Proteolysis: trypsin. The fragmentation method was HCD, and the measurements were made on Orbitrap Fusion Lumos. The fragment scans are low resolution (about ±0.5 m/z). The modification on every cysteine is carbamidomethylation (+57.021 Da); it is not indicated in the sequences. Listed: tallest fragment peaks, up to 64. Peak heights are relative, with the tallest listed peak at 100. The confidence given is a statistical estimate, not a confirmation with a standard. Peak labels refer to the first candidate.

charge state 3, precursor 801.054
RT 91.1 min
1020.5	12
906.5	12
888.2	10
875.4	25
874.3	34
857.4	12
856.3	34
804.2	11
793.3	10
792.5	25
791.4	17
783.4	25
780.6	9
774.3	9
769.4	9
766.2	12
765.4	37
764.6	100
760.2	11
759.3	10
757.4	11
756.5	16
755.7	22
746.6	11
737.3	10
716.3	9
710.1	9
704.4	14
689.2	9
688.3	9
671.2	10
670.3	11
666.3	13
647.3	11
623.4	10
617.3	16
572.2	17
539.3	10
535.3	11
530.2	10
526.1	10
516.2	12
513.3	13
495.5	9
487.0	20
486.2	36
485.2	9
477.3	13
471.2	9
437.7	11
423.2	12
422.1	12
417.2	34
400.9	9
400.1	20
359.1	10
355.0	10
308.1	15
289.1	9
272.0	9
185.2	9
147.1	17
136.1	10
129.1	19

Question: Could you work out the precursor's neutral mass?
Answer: From (m/z − 1.00728) × 3 we get 2400.140 Da.

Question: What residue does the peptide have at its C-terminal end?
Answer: Residue: lysine (K).

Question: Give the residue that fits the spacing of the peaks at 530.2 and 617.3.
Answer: Here the gap is 87.1, a match for serine (S) with its residue mass of 87.0.

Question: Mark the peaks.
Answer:
- y1, 147.1
- y5, 516.2
- y6, 647.3
- y7, 704.4
- y8, 791.4
- y9, 906.5
- y10, 1020.5
- y15²⁺, 764.6
- b2, 289.1
- b4, 530.2
- b5, 617.3
- b6, 688.3
- b7, 759.3
- b8, 874.3
- b9²⁺, 486.2
- y1-H2O, 129.1
- y8-NH3, 774.3
- b2-NH3, 272.0
- b3-NH3, 400.1
- b4-NH3, 513.3
- b6-H2O, 670.3
- b8-H2O, 856.3
- b3 or y4, 417.2

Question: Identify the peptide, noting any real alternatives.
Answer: QCQISAADPPLLSNDSGMVAQAK
Probability correct: 99%